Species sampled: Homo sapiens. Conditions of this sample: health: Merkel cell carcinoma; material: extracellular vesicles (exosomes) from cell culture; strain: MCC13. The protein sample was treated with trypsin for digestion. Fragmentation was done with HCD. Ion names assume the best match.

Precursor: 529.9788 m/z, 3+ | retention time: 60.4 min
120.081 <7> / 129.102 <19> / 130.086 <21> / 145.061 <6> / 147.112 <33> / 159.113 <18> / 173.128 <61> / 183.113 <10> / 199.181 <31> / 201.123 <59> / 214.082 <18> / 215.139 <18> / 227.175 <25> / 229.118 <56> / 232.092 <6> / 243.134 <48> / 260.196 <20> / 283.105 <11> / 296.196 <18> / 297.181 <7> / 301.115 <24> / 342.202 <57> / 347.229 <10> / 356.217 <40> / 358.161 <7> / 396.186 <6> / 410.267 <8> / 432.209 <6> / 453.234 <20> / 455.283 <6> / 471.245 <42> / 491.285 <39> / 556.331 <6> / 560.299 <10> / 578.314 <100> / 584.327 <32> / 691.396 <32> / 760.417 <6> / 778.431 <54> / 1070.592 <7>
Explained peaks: 147.112 y1; 260.196 y2; 347.229 y3; 491.285 y5; 578.314 y6; 691.396 y7; 778.431 y8; 229.118 b2; 342.202 b3; 455.283 b4; 584.327 b5; 129.102 y1-H2O; 130.086 y1-NH3; 560.299 y6-H2O; 760.417 y8-H2O; 201.123 a2; 556.331 a5; 145.061 int. SG; 199.181 int. LL-CO; 214.082 int. SGS-H2O; 215.139 int. LE-CO; 227.175 int. LL; 232.092 int. SGS; 243.134 int. LE; 356.217 int. LLE; 471.245 int. DLLE
Peptide candidates: {"IDLLELLSISGSSLK": "almost certain, 99%"}
Monoisotopic mass: 1586.9131 Da
Precursor error: +0.9 ppm
From protein: Hemicentin-1 (HMCN1, Q96RW7)
Location: 359-373
Organism: Homo sapiens
Residues whose order the peaks leave open: I1-D2, G11-S12